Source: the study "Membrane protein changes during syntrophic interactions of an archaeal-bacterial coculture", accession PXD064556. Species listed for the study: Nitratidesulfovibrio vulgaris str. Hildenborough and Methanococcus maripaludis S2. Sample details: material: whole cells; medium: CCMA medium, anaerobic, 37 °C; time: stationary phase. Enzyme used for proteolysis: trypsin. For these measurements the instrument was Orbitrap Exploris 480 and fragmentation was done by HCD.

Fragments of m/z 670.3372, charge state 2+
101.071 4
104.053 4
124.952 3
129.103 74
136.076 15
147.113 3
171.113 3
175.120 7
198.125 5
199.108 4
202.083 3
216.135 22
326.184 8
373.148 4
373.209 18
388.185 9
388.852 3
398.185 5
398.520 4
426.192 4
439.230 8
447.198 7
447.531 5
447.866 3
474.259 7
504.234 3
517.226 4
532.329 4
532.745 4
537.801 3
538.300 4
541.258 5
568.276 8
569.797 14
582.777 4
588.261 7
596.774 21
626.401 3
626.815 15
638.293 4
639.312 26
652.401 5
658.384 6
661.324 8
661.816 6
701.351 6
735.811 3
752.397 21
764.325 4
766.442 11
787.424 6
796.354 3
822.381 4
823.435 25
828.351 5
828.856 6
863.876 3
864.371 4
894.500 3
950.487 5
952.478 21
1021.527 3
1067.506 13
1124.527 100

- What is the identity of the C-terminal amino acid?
  Arginine, written R.

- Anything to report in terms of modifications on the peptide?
  No, nothing to report.

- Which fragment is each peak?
    175.120 y1 +R
  439.230 y3 +YT
  568.276 y4 +E
  639.312 y5 +A
  752.397 y6 +L
  823.435 y7 +A
  952.478 y8 +E
  1067.506 y9 +D
  1124.527 y10 +G
  626.815 y11(2+) +K
  216.135 b2 +SK
  388.185 b4 +GD
  517.226 b5 +E
  588.261 b6 +A
  701.351 b7 +L
  198.125 b2-H2O
  199.108 b2-NH3
  661.324 parent-H2O(2+)
  661.816 parent-NH3(2+)
  136.076 immonium Y

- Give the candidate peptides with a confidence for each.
  SKGDEALAEYTR (90%)

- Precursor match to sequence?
  The error is +13.6 ppm, given a calculated m/z of 670.3281.

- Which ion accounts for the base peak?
  m/z 1124.527: y10, the last 10 residues (GDEALAEYTR), charge 1+.

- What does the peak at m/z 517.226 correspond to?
  The m/z 517.226 peak is b5, meaning the first 5 residues (SKGDE), charge 1+.